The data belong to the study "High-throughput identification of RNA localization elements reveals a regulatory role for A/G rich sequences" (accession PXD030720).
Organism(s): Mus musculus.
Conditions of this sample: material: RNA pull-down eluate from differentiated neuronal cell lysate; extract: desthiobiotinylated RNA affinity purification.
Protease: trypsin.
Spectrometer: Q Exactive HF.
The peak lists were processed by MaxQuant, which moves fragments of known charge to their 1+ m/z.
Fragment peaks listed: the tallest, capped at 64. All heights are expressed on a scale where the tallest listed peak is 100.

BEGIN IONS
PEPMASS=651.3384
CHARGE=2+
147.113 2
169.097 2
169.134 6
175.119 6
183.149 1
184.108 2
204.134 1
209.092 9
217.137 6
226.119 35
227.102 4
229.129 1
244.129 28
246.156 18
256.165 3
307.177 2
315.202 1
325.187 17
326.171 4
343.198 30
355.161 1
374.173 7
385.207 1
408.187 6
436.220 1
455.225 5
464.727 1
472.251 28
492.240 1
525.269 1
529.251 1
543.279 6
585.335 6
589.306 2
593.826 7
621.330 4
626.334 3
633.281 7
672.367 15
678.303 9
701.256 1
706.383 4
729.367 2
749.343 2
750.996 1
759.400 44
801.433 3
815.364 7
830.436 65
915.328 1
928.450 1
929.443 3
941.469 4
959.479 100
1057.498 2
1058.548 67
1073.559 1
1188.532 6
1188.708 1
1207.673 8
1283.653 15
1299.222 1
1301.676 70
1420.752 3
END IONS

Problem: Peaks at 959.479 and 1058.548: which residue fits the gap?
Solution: Here the gap is 99.069, a match for valine (V) with its residue mass of 99.068.

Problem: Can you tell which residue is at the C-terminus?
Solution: R, arginine.

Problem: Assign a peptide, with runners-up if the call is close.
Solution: DKVEASSLPEAR, 99%

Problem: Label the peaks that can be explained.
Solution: 175.119: y1 +R; 246.156: y2 +A; 472.251: y4 +PE; 585.335: y5 +L; 672.367: y6 +S; 759.400: y7 +S; 959.479: y9 +EA; 1058.548: y10 +V; 593.826: y11^2 +K; 244.129: b2 +DK; 343.198: b3 +V; 543.279: b5 +EA; 229.129: y2-NH3; 455.225: y4-NH3; 941.469: y9-H2O; 226.119: b2-H2O; 227.102: b2-NH3; 325.187: b3-H2O; 326.171: b3-NH3; 525.269: b5-H2O; 315.202: a3; 1301.676: precursor; 385.207: int(SSLP)

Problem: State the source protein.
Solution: La-related protein 7 (Larp7, Q05CL8), residues 275 to 286 (shared; other genes: 1).

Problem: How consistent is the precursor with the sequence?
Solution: Theory gives m/z 651.3384; the error is then 0.0 ppm.

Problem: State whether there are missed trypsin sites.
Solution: After K2; 1 in total.